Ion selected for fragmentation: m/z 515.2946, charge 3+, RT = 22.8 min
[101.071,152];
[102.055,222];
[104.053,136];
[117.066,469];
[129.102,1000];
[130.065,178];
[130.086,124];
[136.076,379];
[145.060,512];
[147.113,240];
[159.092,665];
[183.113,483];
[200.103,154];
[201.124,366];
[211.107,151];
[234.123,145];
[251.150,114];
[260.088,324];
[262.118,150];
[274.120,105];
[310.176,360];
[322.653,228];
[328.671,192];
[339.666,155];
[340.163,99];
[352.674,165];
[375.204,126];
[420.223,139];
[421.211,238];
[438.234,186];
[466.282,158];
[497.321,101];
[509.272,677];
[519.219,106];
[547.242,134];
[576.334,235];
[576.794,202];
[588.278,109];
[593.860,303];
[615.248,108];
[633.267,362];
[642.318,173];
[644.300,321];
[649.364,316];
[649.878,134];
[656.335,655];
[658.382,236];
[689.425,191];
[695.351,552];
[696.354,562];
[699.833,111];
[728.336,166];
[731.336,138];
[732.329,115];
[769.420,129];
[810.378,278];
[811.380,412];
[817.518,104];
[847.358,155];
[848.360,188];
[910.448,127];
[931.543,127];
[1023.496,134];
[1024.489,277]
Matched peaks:
147.113 → y1 +K
576.334 → y5
689.425 → y6 +L
817.518 → y7 +K
466.282 → y8++ +N
593.860 → y11++ +GVV
658.382 → y12++ +E
129.102 → y1-H2O
130.086 → y1-NH3
211.107 → b2-H2O
102.055 → a1
201.124 → a2
101.071 → imm(Q)
Possible peptides:
- EVEGVVNKLSLTQK - firm, 99%
Chemical formula: C67H118N18O23; Precursor mass error: +0.2 ppm; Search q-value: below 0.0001; From protein: Multifunctional fusion protein (secD, B2UL50); Protein's organism: Akkermansia muciniphila; Neutral mass: 1542.862 Da
Likely also present: SGDMKNVDWAQYK [z=3] - b2 145.060, b3 260.088, y2 310.176, y3 438.234, y4 509.272, b5 519.219, b6 633.267, y5 695.351, b7 732.329, y6 810.378, b8 847.358

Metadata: The sample under study is from Akkermansia muciniphila ATCC BAA-835. Peptides were produced with trypsin as the protease. MS/MS on Orbitrap Exploris 480, fragmentation by HCD.